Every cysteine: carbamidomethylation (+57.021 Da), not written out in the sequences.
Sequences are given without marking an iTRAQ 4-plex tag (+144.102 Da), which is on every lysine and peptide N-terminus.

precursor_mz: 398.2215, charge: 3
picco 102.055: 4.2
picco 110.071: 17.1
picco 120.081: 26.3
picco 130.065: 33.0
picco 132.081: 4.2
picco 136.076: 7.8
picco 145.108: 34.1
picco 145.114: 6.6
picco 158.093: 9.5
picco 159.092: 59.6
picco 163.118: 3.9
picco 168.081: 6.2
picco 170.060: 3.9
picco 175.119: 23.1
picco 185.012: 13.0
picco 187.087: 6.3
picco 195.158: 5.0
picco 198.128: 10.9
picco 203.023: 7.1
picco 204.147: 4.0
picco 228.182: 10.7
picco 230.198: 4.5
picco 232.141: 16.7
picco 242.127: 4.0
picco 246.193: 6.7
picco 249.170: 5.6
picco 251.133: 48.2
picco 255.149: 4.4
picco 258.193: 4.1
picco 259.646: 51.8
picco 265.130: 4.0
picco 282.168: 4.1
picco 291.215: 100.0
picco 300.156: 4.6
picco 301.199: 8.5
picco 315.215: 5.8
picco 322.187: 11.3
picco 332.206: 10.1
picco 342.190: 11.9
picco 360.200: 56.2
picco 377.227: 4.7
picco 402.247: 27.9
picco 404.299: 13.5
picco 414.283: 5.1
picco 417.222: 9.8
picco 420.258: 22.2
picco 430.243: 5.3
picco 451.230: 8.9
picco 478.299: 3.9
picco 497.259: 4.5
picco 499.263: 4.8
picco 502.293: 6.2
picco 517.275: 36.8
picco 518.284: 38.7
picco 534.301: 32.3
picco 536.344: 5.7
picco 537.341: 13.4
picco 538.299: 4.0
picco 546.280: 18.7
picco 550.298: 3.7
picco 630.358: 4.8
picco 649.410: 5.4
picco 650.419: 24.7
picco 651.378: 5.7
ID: SQWLNEK 0.98
PTMs: only the fixed ones; Calculated monoisotopic mass: 1191.6492 Da; Precursor mass error: -5.4 ppm; Share of listed intensity explained: 49%; Bond coverage: 6 of 6; Measured neutral mass: 1191.643 Da; Stretches of unproven order: none
Explained peaks:
- 291.215: y1
- 420.258: y2
- 534.301: y3
- 232.141: b1
- 360.200: b2
- 546.280: b3
- 402.247: y2-H2O
- 517.275: y3-NH3
- 630.358: y4-NH3
- 342.190: b2-H2O
- 204.147: a1
- 332.206: a2
- 518.284: a3
- 102.055: imm E
- 159.092: imm W
- 145.108: cleaved tag

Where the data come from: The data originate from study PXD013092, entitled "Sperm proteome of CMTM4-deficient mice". Material from Mus musculus was analysed. Conditions of this sample: material: sperm; itraq mix: Cmtm4 knockout and wild type. Digested with trypsin. The spectra were recorded on Q Exactive.